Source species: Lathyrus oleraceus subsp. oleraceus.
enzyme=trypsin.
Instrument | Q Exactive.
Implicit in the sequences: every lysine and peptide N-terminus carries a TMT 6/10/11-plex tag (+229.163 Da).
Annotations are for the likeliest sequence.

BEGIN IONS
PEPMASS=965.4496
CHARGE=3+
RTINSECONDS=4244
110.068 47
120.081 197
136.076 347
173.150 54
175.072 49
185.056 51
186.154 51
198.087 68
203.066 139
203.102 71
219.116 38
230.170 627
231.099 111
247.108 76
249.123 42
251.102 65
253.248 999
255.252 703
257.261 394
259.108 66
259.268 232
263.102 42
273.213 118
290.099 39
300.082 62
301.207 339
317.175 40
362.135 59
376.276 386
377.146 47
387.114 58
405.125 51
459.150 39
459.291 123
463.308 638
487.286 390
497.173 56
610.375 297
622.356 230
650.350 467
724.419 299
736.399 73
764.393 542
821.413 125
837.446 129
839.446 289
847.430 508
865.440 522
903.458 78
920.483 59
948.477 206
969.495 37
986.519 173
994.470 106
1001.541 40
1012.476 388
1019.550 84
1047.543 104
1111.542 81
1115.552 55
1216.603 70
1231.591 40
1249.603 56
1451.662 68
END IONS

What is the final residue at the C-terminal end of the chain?
Lysine, K.

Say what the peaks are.
y1 +K = 376.276; y2 +S = 463.308; y3 +F = 610.375; y4 +N = 724.419; y5 +D = 839.446; y6 +F = 986.519; y7 +E = 1115.552; y8 +T = 1216.603; b1 +A = 301.207; b2 +W = 487.286; b3 +Y = 650.350; b4 +N = 764.393; b5 +T = 865.440; b6 +M(ox) = 1012.476; b7 +V = 1111.542; y6-NH3 = 969.495; b5-H2O = 847.430; b6-CH4SO = 948.477; b6-H2O = 994.470; b7-CH4SO = 1047.543; b9-CH4SO = 1249.603; b11-CH4SO = 1451.662; a1 = 273.213; a2 = 459.291; a3 = 622.356; a4 = 736.399; a5 = 837.446; int SD-CO = 175.072; int SD-H2O = 185.056; int SD = 203.066; int TE-CO = 203.102; int TE = 231.099; int FD = 263.102; int SDS = 290.099; int FDN = 377.146; int SDSD = 405.125; imm F = 120.081; imm Y = 136.076; tag ion = 230.170

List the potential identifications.
AWYNTM(ox)VSDSDYTEFDNFSK
Confidence in the match: 0.99

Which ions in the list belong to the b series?
b1, b2, b3, b4, b5, b6 and b7.

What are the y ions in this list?
y1, y2, y3, y4, y5, y6, y7 and y8.

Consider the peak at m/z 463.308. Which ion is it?
m/z 463.308 represents y2, namely the last 2 residues (SK), charge 1+.

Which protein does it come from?
60S ribosomal protein L4 (KIW84_024256, A0A9D4YIW7, Pisum sativum), residues 381 to 400 (shared; other genes: 2).